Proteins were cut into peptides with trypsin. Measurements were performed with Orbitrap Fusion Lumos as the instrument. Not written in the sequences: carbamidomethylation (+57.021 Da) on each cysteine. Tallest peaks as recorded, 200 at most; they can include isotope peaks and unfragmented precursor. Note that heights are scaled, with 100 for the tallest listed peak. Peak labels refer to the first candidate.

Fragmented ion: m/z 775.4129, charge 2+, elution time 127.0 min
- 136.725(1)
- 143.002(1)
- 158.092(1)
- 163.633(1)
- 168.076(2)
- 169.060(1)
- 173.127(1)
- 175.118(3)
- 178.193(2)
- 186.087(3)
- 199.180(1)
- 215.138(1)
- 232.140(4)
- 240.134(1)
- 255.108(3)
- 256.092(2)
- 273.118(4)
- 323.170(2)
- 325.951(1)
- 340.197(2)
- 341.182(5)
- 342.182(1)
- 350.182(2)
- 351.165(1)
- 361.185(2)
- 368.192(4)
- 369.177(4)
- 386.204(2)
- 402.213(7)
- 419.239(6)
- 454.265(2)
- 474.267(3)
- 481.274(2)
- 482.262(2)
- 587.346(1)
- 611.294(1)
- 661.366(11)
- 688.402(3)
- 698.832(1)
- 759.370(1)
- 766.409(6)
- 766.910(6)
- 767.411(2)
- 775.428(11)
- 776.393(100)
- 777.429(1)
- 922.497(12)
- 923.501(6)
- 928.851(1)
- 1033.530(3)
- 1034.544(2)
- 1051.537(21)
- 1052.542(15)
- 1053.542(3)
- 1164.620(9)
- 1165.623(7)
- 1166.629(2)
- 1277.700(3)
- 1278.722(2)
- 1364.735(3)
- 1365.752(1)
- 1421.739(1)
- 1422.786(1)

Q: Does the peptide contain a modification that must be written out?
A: No, none.

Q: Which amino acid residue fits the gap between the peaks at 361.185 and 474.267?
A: Between the peaks lies a gap of 113.082, matching leucine or isoleucine (L/I), for which the residue mass is 113.084.

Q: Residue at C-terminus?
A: R, arginine.

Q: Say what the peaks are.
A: 175.118: y1; 232.140: y2; 361.185: y3; 474.267: y4; 587.346: y5; 688.402: y6; 922.497: y8; 1051.537: y9; 1164.620: y10; 1277.700: y11; 1364.735: y12; 186.087: b2; 273.118: b3; 386.204: b4; 1033.530: y9-H2O; 168.076: b2-H2O; 169.060: b2-NH3; 255.108: b3-H2O; 256.092: b3-NH3; 368.192: b4-H2O; 369.177: b4-NH3; 481.274: b5-H2O; 482.262: b5-NH3; 611.294: b6-NH3; 158.092: a2; 766.409: precursor-H2O 2+; 215.138: internal-TI; 766.910: precursor-H2O 2+ iso1; 767.411: precursor-H2O 2+ iso2; 923.501: y8 iso1; 1052.542: y9 iso1; 1053.542: y9 iso2; 1165.623: y10 iso1; 1166.629: y10 iso2

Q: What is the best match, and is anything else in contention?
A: QGSLIEFSTILEGR
Match confidence: 99%
Other candidates: none found

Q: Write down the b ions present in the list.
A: b2, b3 and b4.